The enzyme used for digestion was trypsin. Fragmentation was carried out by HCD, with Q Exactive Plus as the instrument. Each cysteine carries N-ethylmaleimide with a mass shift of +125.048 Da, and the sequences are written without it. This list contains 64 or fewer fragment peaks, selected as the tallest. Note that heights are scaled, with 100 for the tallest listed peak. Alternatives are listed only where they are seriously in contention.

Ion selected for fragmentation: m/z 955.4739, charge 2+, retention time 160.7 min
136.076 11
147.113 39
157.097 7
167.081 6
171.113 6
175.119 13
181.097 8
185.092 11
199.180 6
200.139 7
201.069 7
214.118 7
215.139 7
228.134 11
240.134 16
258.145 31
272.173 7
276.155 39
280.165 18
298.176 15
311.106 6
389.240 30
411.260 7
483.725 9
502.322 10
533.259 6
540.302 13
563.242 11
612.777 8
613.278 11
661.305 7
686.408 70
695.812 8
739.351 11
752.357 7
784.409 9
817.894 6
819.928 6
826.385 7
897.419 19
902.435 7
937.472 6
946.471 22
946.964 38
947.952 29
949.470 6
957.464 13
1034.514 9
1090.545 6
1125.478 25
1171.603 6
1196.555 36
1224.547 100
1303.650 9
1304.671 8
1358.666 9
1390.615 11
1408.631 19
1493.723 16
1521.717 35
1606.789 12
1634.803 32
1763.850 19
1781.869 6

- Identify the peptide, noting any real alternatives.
  1) RFSNYASACVPSLLEK, probability 0.99

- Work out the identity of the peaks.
  m/z 147.113: y1
m/z 276.155: y2
m/z 389.240: y3
m/z 502.322: y4
m/z 686.408: y6
m/z 1171.603: y10
m/z 1606.789: y14
m/z 739.351: b6
m/z 826.385: b7
m/z 897.419: b8
m/z 1125.478: b9
m/z 563.242: b9++
m/z 1224.547: b10
m/z 612.777: b10++
m/z 661.305: b11++
m/z 1408.631: b12
m/z 1521.717: b13
m/z 1634.803: b14
m/z 1763.850: b15
m/z 258.145: y2-H2O
m/z 1390.615: b12-H2O
m/z 695.812: b12-H2O++
m/z 752.357: b13-H2O++
m/z 1196.555: a10
m/z 1493.723: a13
m/z 946.471: p-H2O++
m/z 946.964: p-NH3++
m/z 157.097: int(PS-CO)
m/z 167.081: int(PS-H2O)
m/z 185.092: int(PS)
m/z 280.165: int(PSL-H2O)
m/z 298.176: int(PSL)
m/z 411.260: int(PSLL)
m/z 540.302: int(PSLLE)
m/z 136.076: imm. Y
m/z 613.278: b10++ isotope

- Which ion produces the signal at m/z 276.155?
  The ion y2 accounts for m/z 276.155: the last 2 residues (EK), charge 1+.

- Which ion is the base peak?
  At m/z 1224.547 the ion is b10, which denotes the first 10 residues (RFSNYASACV), charge 1+.

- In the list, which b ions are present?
  b6, b7, b8, b9, b10, b11, b12, b13, b14 and b15.